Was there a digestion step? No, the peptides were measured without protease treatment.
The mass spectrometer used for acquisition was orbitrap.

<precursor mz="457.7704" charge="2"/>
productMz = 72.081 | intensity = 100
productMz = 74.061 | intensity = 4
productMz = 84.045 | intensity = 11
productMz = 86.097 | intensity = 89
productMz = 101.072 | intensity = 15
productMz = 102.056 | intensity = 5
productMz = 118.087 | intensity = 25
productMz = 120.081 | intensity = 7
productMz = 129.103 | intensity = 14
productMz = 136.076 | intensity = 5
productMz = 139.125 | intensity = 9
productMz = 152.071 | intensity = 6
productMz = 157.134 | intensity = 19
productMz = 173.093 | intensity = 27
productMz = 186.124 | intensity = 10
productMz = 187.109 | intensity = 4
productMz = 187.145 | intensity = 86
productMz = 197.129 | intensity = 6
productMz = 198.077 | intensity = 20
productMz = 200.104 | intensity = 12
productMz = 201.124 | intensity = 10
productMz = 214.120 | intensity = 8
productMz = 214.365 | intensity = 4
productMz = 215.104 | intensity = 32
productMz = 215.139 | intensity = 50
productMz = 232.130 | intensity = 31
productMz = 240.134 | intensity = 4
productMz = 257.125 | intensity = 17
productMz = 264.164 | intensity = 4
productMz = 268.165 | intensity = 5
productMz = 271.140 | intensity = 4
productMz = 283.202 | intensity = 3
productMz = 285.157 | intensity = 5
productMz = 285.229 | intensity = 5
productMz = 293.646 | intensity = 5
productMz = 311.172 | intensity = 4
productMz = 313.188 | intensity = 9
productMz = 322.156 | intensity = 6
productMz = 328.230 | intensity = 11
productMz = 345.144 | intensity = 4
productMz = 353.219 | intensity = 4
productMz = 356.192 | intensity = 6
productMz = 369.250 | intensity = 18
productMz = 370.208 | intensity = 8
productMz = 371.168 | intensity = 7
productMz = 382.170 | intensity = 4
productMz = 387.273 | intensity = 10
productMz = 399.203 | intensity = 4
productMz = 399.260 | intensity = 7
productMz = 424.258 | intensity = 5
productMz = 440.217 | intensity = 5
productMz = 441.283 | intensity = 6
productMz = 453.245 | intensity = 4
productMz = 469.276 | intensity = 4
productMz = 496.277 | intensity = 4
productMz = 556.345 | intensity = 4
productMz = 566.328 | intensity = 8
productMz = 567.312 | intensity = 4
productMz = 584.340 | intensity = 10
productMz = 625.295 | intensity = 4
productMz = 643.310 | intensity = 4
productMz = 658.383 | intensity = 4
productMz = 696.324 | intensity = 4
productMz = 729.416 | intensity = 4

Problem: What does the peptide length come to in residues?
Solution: Residue count: 9.

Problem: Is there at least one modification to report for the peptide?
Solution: Modifications to report: none.

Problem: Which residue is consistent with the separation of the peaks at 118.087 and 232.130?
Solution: The separation is 114.043, consistent with asparagine (N) at residue mass 114.043.

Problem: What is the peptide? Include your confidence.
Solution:
1. TLIAQGVNV (confidence 0.99)

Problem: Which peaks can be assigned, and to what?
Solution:
- 72.081: V immonium
- 74.061: a1
- 84.045: Q-NH3 immonium
- 86.097: L/I immonium
- 101.072: Q immonium
- 118.087: y1
- 187.145: a2
- 197.129: b2-H2O
- 200.104: internal AQ
- 214.120: y2-H2O
- 215.104: y2-NH3
- 215.139: b2
- 232.130: y2
- 257.125: internal AQG
- 271.140: internal GVN
- 285.157: internal QGV
- 313.188: y3-H2O
- 356.192: internal AQGV
- 370.208: y4-H2O
- 399.203: internal QGVN
- 399.260: b4
- 556.345: a6
- 566.328: b6-H2O
- 567.312: b6-NH3
- 584.340: b6